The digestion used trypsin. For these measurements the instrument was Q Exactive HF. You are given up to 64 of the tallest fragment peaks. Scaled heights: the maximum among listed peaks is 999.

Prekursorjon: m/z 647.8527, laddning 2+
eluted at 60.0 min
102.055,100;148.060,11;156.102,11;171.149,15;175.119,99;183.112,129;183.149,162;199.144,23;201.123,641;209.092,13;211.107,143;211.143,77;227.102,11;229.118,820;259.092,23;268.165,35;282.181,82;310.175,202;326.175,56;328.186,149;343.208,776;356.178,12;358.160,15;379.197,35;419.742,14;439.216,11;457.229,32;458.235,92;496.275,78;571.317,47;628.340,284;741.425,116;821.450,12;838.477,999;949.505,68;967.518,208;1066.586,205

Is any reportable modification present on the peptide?
No, there is none to report.

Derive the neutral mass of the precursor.
1293.691 Da, from (m/z − 1.00728) × 2.

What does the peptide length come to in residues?
Length: 12 residues.

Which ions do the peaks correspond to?
175.12 [y1 +R], 343.21 [y3 +PA], 458.24 [y4 +D], 571.32 [y5 +L], 628.34 [y6 +G], 741.43 [y7 +L], 838.48 [y8 +P], 419.74 [y8++], 967.52 [y9 +E], 1066.59 [y10 +V], 229.12 [b2 +EV], 328.19 [b3 +V], 457.23 [b4 +E], 821.45 [y8-NH3], 949.51 [y9-H2O], 211.11 [b2-H2O], 310.18 [b3-H2O], 439.22 [b4-H2O], 102.06 [a1], 201.12 [a2], 171.15 [internal VV-CO], 183.15 [internal PL-CO], 199.14 [internal VV], 209.09 [internal EP-H2O], 211.14 [internal PL], 227.10 [internal EP], 268.17 [internal PLG], 496.28 [internal PLGLD]

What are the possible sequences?
EVVEPLGLDPAR
Reliability: very high

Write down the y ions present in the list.
y1, y3, y4, y5, y6, y7, y8, y9 and y10.

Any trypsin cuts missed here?
Zero missed sites.

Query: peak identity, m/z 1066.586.
That's y10 at m/z 1066.586, in other words the last 10 residues (VEPLGLDPAR), charge 1+.

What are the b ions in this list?
b2, b3 and b4.